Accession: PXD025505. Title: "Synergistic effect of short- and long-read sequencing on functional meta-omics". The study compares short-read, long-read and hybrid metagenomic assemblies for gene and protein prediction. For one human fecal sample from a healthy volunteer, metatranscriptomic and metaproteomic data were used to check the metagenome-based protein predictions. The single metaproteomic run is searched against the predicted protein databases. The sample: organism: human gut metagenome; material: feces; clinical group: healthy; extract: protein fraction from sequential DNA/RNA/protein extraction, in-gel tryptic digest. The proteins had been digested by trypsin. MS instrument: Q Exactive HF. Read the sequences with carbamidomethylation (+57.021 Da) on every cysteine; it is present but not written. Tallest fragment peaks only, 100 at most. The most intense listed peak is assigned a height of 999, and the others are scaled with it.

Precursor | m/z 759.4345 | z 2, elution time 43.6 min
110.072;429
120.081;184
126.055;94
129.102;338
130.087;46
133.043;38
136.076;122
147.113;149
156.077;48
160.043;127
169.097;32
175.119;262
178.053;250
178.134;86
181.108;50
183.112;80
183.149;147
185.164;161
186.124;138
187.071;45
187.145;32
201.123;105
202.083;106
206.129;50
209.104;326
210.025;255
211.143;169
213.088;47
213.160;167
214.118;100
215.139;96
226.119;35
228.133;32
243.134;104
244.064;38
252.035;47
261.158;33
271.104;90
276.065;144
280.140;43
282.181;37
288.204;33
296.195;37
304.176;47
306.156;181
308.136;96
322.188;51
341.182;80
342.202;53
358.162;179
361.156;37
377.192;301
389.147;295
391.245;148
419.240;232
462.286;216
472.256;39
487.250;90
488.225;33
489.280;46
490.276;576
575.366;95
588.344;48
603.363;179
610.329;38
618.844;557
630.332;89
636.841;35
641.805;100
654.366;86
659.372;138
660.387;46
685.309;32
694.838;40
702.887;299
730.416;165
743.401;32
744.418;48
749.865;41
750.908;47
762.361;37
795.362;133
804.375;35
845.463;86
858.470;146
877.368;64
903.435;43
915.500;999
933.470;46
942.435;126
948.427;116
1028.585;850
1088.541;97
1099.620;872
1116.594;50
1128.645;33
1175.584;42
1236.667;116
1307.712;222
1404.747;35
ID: LPAHAIGQAAVNSLR
Assignment confidence: almost certain
Lower-ranked matches: none
Modified residues: none
Calculated monoisotopic mass: 1516.8474 Da
Precursor mass error: +4.6 ppm
Observed mass: 1516.854 Da
Peak annotations: 110.07 imm. H, 169.10 internal-PA, 175.12 y1, 181.11 internal-AH-CO, 183.11 internal-SL-H2O, 183.15 a2, 186.12 internal-VN-CO, 201.12 internal-SL, 202.08 internal-NS, 209.10 internal-AH, 211.14 b2, 214.12 internal-VN, 280.14 internal-AHA, 282.18 b3, 288.20 y2, 306.16 internal-PAH, 322.19 internal-HAI, 377.19 internal-PAHA, 391.25 a4, 419.24 b4, 472.26 y4-NH3, 489.28 y4, 490.28 b5, 575.37 a6, 588.34 y5, 603.36 b6, 610.33 y12-NH3²⁺, 618.84 y12²⁺, 654.37 y13²⁺, 659.37 y6, 660.39 b7, 702.89 y14²⁺, 730.42 y7, 750.91 prec-NH3²⁺, 858.47 y8, 915.50 y9, 1028.59 y10, 1099.62 y11, 1236.67 y12, 1307.71 y13, 1404.75 y14